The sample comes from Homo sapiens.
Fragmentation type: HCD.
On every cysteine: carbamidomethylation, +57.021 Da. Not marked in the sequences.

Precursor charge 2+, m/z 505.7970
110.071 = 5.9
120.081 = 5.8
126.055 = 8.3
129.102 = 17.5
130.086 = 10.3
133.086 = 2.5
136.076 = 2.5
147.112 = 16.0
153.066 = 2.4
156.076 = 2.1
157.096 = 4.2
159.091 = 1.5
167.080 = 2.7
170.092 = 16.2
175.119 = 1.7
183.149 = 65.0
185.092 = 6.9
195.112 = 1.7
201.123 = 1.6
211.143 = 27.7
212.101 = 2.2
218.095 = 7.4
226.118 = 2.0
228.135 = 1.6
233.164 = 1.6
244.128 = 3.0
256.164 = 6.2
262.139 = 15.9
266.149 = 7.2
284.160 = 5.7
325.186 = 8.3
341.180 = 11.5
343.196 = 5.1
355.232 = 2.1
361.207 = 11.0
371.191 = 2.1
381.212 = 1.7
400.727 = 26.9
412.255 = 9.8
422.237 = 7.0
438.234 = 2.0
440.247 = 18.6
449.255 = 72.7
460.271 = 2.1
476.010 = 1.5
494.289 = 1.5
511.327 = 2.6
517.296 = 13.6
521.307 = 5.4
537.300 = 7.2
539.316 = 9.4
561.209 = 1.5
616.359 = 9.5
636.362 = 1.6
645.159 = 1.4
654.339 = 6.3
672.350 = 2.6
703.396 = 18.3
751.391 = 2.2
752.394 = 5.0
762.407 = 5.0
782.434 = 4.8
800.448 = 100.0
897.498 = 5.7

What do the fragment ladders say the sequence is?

The neutral mass calculated from the precursor m/z 505.7970 and charge 2+ is 1009.579 Da.

Beginning at water plus a proton (19.018), read the y ions from the C-terminus:
y1 147.112: +128.094 = K
y2 262.139: +115.027 = D
y3 361.207: +99.068 = V
y4 460.271: +99.064 = V
y5 517.296: +57.025 = G
y6 616.359: +99.063 = V
y7 703.396: +87.037 = S
y8 800.448: +97.052 = P
y9 897.498: +97.050 = P
From the end of the y ladder to the whole peptide (MH+): 113.09 = L/I

The peptide matched here is LPPSVGVVDK; its mass is calculated as 1009.581 Da. Note that the steps do not separate L from I.

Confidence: high
Assignments:
y1	147.112
y2	262.139
y3	361.207
y4	460.271
y5	517.296
y6	616.359
y7	703.396
y8	800.448
y8++	400.727
y9	897.498
y9++	449.255
b2	211.143
y1-H2O	129.102
y1-NH3	130.086
y2-H2O	244.128
y3-H2O	343.196
y8-H2O	782.434
y9-H2O++	440.247
a2	183.149
internal VG	157.096
internal PS-H2O	167.080
internal PS	185.092
internal PP	195.112
internal VGV	256.164
internal PSV-H2O	266.149
internal PSV	284.160
internal PSVG	341.180
internal VGVV	355.232
internal GVVD	371.191
internal PPSV	381.212
internal PPSVG	438.234
internal PPSVGV	537.300
internal PSVGVV	539.316